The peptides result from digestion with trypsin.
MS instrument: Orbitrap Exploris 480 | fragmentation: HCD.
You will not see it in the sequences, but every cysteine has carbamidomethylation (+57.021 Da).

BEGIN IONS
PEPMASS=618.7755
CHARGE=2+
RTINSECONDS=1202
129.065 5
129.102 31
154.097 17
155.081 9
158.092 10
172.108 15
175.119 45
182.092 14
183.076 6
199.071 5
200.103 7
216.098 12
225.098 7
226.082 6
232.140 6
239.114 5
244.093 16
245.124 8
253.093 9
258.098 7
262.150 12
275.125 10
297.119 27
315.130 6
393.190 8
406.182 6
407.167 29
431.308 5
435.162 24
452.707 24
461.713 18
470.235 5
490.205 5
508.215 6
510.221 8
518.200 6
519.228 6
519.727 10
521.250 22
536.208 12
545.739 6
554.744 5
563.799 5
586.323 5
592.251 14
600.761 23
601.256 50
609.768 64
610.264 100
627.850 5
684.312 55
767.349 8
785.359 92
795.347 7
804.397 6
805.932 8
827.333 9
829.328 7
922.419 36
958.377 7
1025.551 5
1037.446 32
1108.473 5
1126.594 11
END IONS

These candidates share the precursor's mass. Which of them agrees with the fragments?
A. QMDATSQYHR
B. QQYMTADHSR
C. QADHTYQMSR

Option C. Matching b and y ions: 3 for A, 4 for B and 14 for C.

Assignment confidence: 0.99
Peak labels: {"610.264": "precursor-NH3^2", "785.359": "y6", "609.768": "precursor-H2O^2", "684.312": "y5", "175.119": "y1", "922.419": "y7", "1037.446": "y8", "297.119": "b3-H2O", "452.707": "y7-H2O^2", "435.162": "b4-NH3", "521.250": "y4", "461.713": "y7^2", "172.108": "a2", "182.092": "b2-H2O", "262.150": "y2", "536.208": "b5-NH3", "158.092": "y1-NH3", "827.333": "b7-NH3", "253.093": "int. DH", "510.221": "y8-H2O^2", "393.190": "y3", "245.124": "y2-NH3", "767.349": "y6-H2O", "958.377": "b8-NH3", "200.103": "b2", "225.098": "int. DH-CO", "315.130": "b3", "519.228": "y8^2", "545.739": "y9-H2O^2", "183.076": "b2-NH3", "1108.473": "y9", "239.114": "int. HT", "554.744": "y9^2"}